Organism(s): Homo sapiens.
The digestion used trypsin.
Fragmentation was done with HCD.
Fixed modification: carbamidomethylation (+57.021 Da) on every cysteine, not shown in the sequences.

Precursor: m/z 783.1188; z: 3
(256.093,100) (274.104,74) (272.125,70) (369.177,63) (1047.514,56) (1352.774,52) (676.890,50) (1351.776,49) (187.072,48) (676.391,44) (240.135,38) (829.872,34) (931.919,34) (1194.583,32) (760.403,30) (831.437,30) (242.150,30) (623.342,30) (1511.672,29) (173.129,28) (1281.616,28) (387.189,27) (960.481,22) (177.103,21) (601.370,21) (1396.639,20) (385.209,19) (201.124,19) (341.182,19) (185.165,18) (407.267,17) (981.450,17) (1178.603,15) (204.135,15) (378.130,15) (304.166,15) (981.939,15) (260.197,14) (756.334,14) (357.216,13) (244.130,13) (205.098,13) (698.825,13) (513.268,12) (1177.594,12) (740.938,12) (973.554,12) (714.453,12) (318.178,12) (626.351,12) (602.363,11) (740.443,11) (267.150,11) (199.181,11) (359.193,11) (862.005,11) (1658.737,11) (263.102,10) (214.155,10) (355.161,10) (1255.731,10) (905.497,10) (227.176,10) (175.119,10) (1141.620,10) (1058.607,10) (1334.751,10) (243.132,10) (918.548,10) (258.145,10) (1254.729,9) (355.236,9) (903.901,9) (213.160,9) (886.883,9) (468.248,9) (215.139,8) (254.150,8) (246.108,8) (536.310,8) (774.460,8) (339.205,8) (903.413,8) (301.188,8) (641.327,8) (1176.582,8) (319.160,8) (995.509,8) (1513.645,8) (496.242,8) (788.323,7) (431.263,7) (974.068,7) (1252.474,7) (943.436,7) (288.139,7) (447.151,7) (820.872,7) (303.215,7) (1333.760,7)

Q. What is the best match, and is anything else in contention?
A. GDVIQIIEKPPVGTWLGLLNGK, confident

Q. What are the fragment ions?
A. 204.135 (y2) | 244.130 (a3) | 272.125 (b3) | 301.188 (y6++) | 318.178 (y3) | 357.216 (a4) | 385.209 (b4) | 431.263 (y4) | 496.242 (b5-NH3) | 513.268 (b5) | 601.370 (y6) | 626.351 (b6) | 676.391 (y13++) | 676.890 (y13++ isotope) | 714.453 (y7) | 740.443 (y14++) | 973.554 (y18-NH3++) | 1058.607 (y10) | 1254.729 (y12) | 1255.731 (y12 isotope) | 1333.760 (y13-H2O) | 1334.751 (y13-NH3) | 1351.776 (y13) | 1352.774 (y13 isotope)
Probable second peptide in the scan: DASIVGFFDDSFSEAHSEFLK [z=3] - 187.072 (b2) | 260.197 (y2) | 274.104 (b3) | 387.189 (b4) | 407.267 (y3) | 536.310 (y4) | 623.342 (y5) | 760.403 (y6) | 831.437 (y7) | 960.481 (y8) | 1047.514 (y9) | 1194.583 (y10) | 1281.616 (y11) | 1396.639 (y12) | 1511.672 (y13) | 1658.737 (y14)